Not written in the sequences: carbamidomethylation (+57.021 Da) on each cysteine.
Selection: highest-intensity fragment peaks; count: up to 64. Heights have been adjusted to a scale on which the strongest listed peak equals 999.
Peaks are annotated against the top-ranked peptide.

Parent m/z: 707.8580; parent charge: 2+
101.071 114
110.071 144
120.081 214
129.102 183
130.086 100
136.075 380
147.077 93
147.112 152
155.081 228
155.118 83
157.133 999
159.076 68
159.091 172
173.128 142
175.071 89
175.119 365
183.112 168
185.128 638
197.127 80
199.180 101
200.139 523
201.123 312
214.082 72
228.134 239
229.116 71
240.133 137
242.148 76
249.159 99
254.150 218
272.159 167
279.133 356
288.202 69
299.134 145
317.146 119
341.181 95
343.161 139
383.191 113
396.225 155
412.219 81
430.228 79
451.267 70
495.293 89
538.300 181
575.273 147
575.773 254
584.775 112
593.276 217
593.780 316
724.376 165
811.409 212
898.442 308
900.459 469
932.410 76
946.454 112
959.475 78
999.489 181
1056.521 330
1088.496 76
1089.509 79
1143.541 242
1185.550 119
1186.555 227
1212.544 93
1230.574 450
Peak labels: 175.119 (y1) | 288.202 (y2) | 451.267 (y3) | 538.300 (y4) | 724.376 (y5) | 811.409 (y6) | 898.442 (y7) | 999.489 (y8) | 1056.521 (y9) | 1143.541 (y10) | 1230.574 (y11) | 185.128 (b2) | 272.159 (b3) | 254.150 (b3-18) | 341.181 (b4-18) | 157.133 (a2) | 147.077 (internal-SS-28) | 159.076 (internal-GT) | 173.128 (internal-LS-28) | 175.071 (internal-SS) | 183.112 (internal-LS-18) | 201.123 (internal-LS) | 136.075 (Imm-Y) | 159.091 (Imm-W)
ID: ALSSGTSSWSYLR
Assignment confidence: probable
Other possibilities: -
Modified residues: none
Calculated mass: 1413.6888 Da
Mass error: +8.9 ppm
Specificity: one end was not made by the enzyme

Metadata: Sample organism: Arabidopsis thaliana. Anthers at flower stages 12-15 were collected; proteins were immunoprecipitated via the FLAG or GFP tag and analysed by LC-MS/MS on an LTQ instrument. The proteins had been digested by trypsin. Recorded with HCD fragmentation (instrument: LTQ).